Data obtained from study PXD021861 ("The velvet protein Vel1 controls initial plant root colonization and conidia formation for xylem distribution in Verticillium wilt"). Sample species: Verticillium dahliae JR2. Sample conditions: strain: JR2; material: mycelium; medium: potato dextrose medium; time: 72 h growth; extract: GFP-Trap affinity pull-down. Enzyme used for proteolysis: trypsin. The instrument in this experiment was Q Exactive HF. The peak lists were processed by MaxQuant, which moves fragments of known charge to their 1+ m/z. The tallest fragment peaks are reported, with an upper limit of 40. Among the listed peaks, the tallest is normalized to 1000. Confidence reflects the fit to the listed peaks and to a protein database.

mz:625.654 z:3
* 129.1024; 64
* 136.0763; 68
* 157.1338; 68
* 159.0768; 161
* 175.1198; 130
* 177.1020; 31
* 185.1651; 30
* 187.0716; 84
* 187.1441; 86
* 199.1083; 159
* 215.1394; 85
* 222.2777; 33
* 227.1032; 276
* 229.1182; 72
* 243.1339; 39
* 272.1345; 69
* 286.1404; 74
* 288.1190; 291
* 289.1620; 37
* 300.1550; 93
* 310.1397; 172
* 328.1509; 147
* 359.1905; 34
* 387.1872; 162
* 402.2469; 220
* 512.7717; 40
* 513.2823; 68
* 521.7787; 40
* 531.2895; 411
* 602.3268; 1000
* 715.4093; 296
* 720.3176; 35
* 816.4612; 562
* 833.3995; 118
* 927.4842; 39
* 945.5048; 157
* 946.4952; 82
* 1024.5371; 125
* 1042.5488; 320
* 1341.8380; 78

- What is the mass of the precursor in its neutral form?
  Neutral mass: 1873.940 Da; formula: (m/z − 1.00728) × 3.

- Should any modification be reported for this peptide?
  Negative.

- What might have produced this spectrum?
  TGEVIEGFPETLAEINR
Est. probability: 99%

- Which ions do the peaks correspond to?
  159.0768 b2 | 175.1198 y1 | 187.0716 GE internal | 187.1441 TL-CO internal | 199.1083 PE-CO internal | 215.1394 TL internal | 227.1032 PE internal | 229.1182 EV internal | 243.1339 IE internal | 272.1345 y2-NH3 | 286.1404 GEV internal | 288.1190 b3 | 289.1620 y2 | 300.1550 IEG internal | 310.1397 PET-H2O internal | 328.1509 PET internal | 359.1905 a4 | 387.1872 b4 | 402.2469 y3 | 512.7717 y9-H2O^2 | 513.2823 y4-H2O | 521.7787 y9^2 | 531.2895 y4 | 602.3268 y5 | 715.4093 y6 | 816.4612 y7 | 833.3995 b8 | 927.4842 y8-H2O | 945.5048 y8 | 1024.5371 y9-H2O | 1042.5488 y9

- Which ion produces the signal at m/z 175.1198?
  The peak at m/z 175.1198 is y1: the last residue (R), charge 1+.

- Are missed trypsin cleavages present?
  It has none.

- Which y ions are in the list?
  y1, y2, y3, y4, y5, y6, y7, y8 and y9.

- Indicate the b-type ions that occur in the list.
  b2, b3, b4 and b8.